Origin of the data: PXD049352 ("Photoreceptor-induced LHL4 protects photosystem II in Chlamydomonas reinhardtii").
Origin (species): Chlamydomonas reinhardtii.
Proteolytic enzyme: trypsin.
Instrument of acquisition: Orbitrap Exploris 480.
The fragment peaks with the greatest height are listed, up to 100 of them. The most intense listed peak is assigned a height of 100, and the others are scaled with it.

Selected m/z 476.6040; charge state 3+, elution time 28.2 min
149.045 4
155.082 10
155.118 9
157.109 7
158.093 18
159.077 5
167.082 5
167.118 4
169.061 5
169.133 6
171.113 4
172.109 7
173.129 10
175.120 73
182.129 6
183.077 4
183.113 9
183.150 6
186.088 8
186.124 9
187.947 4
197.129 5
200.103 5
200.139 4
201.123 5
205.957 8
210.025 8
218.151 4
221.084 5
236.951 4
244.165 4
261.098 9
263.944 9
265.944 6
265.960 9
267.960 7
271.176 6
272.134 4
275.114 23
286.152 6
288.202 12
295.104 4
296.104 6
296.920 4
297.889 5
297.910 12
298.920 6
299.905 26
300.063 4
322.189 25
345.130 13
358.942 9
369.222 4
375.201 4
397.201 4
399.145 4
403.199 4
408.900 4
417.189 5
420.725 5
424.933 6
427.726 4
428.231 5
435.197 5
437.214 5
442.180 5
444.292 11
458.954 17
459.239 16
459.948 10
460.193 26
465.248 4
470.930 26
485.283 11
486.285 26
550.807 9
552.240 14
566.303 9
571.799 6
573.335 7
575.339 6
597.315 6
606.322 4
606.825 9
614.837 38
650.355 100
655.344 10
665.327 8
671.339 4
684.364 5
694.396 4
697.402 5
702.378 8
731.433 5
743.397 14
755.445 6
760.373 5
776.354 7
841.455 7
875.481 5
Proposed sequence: KAQEIREEGVLR
Reliability: 99%
Theoretical neutral mass: 1426.7892 Da
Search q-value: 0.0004
Species: Chlamydomonas reinhardtii
Observed mass: 1426.790 Da
Residues whose order the peaks leave open: I5-R6, G9-V10
Assignments:
650.355 → y11++
175.120 → y1
614.837 → y10++
470.930 → p-NH3+++
486.285 → y8++
158.093 → y1-NH3
288.202 → y2
444.292 → y4
183.113 → b2-NH3
550.807 → y9++
702.378 → y6
573.335 → y5
841.455 → y7-NH3
157.109 → y1-H2O
182.129 → b2-H2O
271.176 → y2-NH3
684.364 → y6-H2O
606.322 → y10-NH3++
200.139 → b2